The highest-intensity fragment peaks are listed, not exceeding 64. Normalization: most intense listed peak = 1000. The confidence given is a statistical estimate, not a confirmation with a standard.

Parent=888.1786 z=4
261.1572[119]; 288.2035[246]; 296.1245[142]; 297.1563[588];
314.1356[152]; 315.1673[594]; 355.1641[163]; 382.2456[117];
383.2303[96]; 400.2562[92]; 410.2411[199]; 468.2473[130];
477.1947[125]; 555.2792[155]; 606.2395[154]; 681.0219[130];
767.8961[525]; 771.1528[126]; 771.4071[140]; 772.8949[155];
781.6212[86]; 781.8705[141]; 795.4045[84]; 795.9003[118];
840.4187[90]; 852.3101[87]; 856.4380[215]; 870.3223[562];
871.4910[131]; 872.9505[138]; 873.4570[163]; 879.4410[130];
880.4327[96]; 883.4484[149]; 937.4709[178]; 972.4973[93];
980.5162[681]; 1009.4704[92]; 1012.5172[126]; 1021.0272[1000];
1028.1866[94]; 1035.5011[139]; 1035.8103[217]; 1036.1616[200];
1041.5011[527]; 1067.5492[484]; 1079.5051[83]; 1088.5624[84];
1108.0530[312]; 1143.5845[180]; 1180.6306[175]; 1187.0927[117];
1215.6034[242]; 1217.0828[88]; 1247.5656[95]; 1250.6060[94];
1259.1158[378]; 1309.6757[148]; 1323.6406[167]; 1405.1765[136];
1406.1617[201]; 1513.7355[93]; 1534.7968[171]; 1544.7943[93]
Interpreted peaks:
261.16  y2
296.12  internal-PSE-H2O
297.16  b3-H2O
314.14  internal-PSE
315.17  b3
410.24  b4-H2O
606.24  internal-PSEYE
681.02  y18+++
772.89  y13++
872.95  y15++
873.46  y15++ 13C
972.50  y17++
1012.52  y18-NH3++
1021.03  y18++
1041.50  y28+++
1088.56  y10
1108.05  y19++
1143.58  y20++
1187.09  y21++
1215.60  y22++
1247.57  b12-NH3
1250.61  y23-NH3++
1259.12  y23++
1323.64  y24++
1405.18  y25++
1544.79  y13
Assignment: LNSLPSEYESGSAC(pam)PAQTVHYRPINLSSSENK
Estimated confidence: 40%
Also possible: none of these (prob. 60%)
Observed mass: 3548.685 Da

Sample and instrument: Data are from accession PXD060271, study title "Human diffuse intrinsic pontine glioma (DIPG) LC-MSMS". Sampled organism(s): Homo sapiens. Sample conditions: material: cells; extract: anti-Flag immunoprecipitation. Cleavage enzyme: trypsin. MS instrument: Q Exactive HF | fragmentation: HCD.